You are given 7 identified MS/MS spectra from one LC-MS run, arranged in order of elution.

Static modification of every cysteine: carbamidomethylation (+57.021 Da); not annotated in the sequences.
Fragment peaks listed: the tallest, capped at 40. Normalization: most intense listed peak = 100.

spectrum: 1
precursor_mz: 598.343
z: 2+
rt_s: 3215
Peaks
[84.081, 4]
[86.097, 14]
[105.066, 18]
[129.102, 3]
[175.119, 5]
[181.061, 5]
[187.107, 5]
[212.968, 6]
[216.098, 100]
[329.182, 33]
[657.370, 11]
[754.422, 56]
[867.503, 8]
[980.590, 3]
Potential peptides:
  SQILPPGSLAGR	90%
Intensity explained: 85%
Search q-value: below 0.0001
Residues whose order the peaks leave open: S1-Q2, P6-G11
What each peak is:
b2 216.098
y8 754.422
b3 329.182
immonium L/I 86.097
y7 657.370
y9 867.503
y1 175.119
y10 980.590

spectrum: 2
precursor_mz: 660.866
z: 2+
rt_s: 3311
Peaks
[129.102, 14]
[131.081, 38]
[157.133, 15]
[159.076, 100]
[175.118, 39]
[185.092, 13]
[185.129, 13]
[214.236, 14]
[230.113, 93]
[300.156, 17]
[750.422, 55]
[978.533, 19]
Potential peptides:
  SAALDLGKYNIR	90%
Intensity explained: 91%
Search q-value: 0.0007
Residues whose order the peaks leave open: S1-A2, D5-L6, G7-I11
What each peak is:
b2 159.076
b3 230.113
y6 750.422
y1 175.118
a2 131.081
y8 978.533
internal ALD 300.156
internal AL-CO 157.133
internal AL 185.129

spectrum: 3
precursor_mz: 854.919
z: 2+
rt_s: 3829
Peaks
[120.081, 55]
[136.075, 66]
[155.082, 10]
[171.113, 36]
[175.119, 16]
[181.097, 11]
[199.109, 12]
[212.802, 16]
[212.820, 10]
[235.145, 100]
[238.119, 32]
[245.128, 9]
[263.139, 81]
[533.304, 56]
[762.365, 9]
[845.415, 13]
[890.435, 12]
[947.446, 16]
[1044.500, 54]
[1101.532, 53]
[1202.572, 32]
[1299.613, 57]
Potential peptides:
  VYFPTGPGGANDTGLSR	99%
Intensity explained: 91%
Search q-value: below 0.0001
Residues whose order the peaks leave open: V1-Y2, P7-G8, G9-A10, N11-D12, T13-S16
What each peak is:
a2 235.145
b2 263.139
immonium Y 136.075
y14 1299.613
y5 533.304
immonium F 120.081
y11 1044.500
y12 1101.532
internal GL 171.113
y13 1202.572
b10 947.446
y1 175.119
y9 890.435
internal PT 199.109
internal PT-H2O 181.097
internal GP 155.082
y7 762.365
b2-H2O 245.128

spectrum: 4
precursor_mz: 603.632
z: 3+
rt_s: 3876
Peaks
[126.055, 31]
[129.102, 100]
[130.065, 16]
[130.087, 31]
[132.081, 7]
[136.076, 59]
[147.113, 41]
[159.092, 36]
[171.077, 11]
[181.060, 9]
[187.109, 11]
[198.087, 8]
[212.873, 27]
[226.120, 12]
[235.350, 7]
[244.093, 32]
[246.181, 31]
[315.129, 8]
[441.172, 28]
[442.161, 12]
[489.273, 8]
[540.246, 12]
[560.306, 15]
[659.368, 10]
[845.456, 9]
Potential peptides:
  QSGADVYDKWVANEVK	90%
Intensity explained: 77%
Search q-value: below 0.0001
Residues whose order the peaks leave open: Q1-K9, N13-E14
What each peak is:
y1-H2O 129.102
immonium Y 136.076
y1 147.113
immonium W 159.092
internal NE 244.093
y1-NH3 130.087
y2 246.181
b5-H2O 441.172
y5 560.306
b6-H2O 540.246
b5-NH3 442.161
y6 659.368
y7 845.456
y4 489.273
b2-H2O 198.087
internal ANE 315.129

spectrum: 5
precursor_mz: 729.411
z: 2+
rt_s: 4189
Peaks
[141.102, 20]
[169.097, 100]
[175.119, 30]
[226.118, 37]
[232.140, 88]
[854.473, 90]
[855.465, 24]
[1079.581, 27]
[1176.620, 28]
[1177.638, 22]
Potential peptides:
  PALPPQPLSPLDGR	90%
Intensity explained: 84%
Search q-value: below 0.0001
Residues whose order the peaks leave open: P1-A2, L3-P4, P5-Q6, P7-D12
What each peak is:
b2 169.097
y8 854.473
y2 232.140
internal PQ 226.118
y1 175.119
y10 1079.581
a2 141.102

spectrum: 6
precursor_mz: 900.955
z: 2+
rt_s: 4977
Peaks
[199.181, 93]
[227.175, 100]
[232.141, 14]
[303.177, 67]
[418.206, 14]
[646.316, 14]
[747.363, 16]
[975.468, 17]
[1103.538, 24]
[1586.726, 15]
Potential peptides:
  LLLGDADGADLTEVDAGR	90%
Intensity explained: 96%
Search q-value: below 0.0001
Residues whose order the peaks leave open: L3-D7, G8-A9, D10-L11, E13-V14, G17-R18
What each peak is:
b2 227.175
a2 199.181
y3 303.177
y11 1103.538
y9 975.468
y7 747.363
y4 418.206
y2 232.141
y6 646.316

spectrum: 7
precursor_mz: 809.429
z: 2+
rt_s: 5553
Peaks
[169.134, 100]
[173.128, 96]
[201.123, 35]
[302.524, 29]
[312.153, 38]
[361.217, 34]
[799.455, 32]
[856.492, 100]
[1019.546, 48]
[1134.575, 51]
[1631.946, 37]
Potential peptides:
  SLSPVDYGPILDSVR	90%
Intensity explained: 67%
Residues whose order the peaks leave open: S1-L2, S3-V5, G8-D12, S13-R15
What each peak is:
y8 856.492
a2 173.128
y10 1134.575
y9 1019.546
internal PVD 312.153
b2 201.123
y3 361.217

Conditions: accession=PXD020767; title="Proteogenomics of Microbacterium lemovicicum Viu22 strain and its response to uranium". Sample organism: Microbacterium sp. LEw-1055. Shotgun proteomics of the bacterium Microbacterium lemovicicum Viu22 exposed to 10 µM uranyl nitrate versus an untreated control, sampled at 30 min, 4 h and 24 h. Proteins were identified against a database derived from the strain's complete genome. Digestion enzyme: trypsin. Spectrometer: Q Exactive HF.